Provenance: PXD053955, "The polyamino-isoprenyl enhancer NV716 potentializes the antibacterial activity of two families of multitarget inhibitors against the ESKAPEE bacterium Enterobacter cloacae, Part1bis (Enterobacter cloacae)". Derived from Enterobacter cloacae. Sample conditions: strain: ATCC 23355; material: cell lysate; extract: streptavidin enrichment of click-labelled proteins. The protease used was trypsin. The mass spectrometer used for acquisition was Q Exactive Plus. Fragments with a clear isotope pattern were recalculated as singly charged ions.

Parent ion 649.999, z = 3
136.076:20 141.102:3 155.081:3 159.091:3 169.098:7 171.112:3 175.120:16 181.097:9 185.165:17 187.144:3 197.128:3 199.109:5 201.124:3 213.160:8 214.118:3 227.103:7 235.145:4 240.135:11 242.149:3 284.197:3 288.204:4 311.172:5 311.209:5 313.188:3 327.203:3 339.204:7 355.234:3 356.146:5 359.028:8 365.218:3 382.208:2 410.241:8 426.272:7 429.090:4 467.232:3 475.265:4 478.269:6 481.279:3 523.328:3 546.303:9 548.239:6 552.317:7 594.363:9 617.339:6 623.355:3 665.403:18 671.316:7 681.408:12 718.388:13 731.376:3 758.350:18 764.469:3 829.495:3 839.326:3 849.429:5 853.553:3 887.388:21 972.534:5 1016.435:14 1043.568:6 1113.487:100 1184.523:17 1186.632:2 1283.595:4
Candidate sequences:
1. LVAAAPAAVAPEESGFYER (0.99)
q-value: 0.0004
Protein match: Thioredoxin/glutathione peroxidase BtuE (btuE, A0A7H8UIP6)
Residues: 111-129
Species: Enterobacter cloacae
Peak labels: 136.076 Imm-Y; 141.102 int. AP-28; 169.098 int. AP; 171.112 int. VA; 175.120 y(1); 185.165 a(2); 199.109 int. PE-28; 213.160 b(2); 214.118 int. AAA; 227.103 int. PE; 240.135 int. AAP; 242.149 int. VAA; 284.197 b(3); 311.172 int. AAAP; 313.188 int. VAAA; 339.204 int. PAAV; 355.234 b(4); 356.146 int. PEE; 410.241 int. PAAVA; 426.272 b(5); 523.328 b(6); 548.239 y(9)-18^2; 594.363 b(7); 665.403 b(8); 671.316 y(5); 758.350 y(6); 764.469 b(9); 887.388 y(7); 1016.435 y(8); 1113.487 y(9); 1184.523 y(10); 1283.595 y(11)